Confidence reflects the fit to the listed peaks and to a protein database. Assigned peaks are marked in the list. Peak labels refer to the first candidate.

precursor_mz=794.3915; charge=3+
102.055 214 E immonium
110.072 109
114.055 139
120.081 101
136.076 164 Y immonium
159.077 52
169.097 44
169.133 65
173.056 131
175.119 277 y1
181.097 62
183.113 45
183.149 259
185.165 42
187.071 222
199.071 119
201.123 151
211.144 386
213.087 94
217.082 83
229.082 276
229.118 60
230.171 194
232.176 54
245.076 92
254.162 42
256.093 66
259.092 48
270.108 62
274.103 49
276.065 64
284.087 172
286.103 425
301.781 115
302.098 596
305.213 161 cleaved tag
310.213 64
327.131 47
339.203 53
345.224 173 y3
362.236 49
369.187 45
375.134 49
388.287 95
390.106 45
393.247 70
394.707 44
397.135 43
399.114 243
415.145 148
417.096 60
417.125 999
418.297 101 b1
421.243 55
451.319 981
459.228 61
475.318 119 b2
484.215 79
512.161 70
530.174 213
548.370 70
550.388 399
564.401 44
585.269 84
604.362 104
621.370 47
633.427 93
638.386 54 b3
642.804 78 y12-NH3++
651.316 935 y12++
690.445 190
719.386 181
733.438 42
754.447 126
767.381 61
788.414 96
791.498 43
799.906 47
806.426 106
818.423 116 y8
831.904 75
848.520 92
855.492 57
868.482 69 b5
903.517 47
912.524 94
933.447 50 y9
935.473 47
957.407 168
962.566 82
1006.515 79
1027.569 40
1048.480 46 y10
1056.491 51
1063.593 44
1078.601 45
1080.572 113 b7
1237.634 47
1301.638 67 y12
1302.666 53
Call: [+304.2071]-LGYTEPDPRDDLGGMDVAR
Match confidence: good, 85%
Other possibilities: none in contention
PTMs: a TMTpro tag on the N-terminus; Intensity explained: 20%; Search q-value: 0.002; Neutral mass: 2380.153 Da

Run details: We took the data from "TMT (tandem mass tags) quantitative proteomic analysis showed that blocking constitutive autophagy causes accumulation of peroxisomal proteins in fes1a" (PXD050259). Origin (species): Arabidopsis thaliana. Nine-day-old seedlings were lysed in SDT buffer, digested with trypsin by FASP, and 100 µg peptides per sample were TMT-labelled. The pooled peptides were fractionated and analysed by LC-MS/MS on a Q Exactive HF. Experimental condition: material: seedlings; medium: MS solid medium. Digestion protease: trypsin. The spectra come from Q Exactive HF, and fragmentation was by HCD.